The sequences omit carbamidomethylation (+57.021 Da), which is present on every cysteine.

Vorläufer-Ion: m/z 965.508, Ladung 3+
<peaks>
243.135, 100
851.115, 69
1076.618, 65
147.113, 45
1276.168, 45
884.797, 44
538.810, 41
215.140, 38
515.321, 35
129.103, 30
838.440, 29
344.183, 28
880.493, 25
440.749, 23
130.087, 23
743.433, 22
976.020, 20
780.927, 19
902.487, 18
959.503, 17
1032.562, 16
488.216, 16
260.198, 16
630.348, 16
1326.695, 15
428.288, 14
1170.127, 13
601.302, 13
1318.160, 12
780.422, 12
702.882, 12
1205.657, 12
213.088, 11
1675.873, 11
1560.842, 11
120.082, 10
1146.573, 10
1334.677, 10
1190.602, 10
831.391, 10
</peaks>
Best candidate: LETPDFQLFKN(+0.98)GVAQEPVHLDSPAIK, 99%
Modified residues: deamidation on N11
Molecular formula: C132H204N32O41
Calculated monoisotopic mass: 2893.4862 Da
Matched intensity: 98%
Species: Homo sapiens
Precursor neutral mass: 2893.502 Da
Stretches of unproven order: L1-E2, P4-D5, F6-Q7, G12-V13, A14-Q15, P17-V18, P23-A24
Peak annotations:
| m/z | ion |
|---|---|
| 243.135 | b2 |
| 851.115 | y23^3 |
| 1076.618 | y10 |
| 147.113 | y1 |
| 1276.168 | y23^2 |
| 884.797 | y24^3 |
| 538.810 | y10^2 |
| 215.140 | a2 |
| 515.321 | y5 |
| 129.103 | y1-H2O |
| 838.440 | y16^2 |
| 344.183 | b3 |
| 880.493 | y8 |
| 440.749 | y8^2 |
| 130.087 | y1-NH3 |
| 743.433 | y7 |
| 976.020 | y18^2 |
| 780.927 | y15^2 |
| 902.487 | y17^2 |
| 959.503 | precursor-H2O^3 |
| 1032.562 | y19^2 |
| 488.216 | internal PDFQ |
| 260.198 | y2 |
| 630.348 | y6 |
| 1326.695 | y24^2 |
| 428.288 | y4 |
| 1170.127 | y21^2 |
| 601.302 | internal PDFQL |
| 1318.160 | b24^2 |
| 702.882 | y13^2 |
| 1205.657 | y11 |
| 213.088 | internal PD |
| 1675.873 | y16 |
| 1560.842 | y15 |
| 120.082 | imm(F) |
| 1334.677 | b11 |
| 1190.602 | b21^2 |
| 831.391 | b7 |

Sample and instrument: This one is from Homo sapiens. Recorded for this sample: material: blood plasma; clinical group: obesity; extract: undepleted plasma digest. Precursors were fragmented using HCD.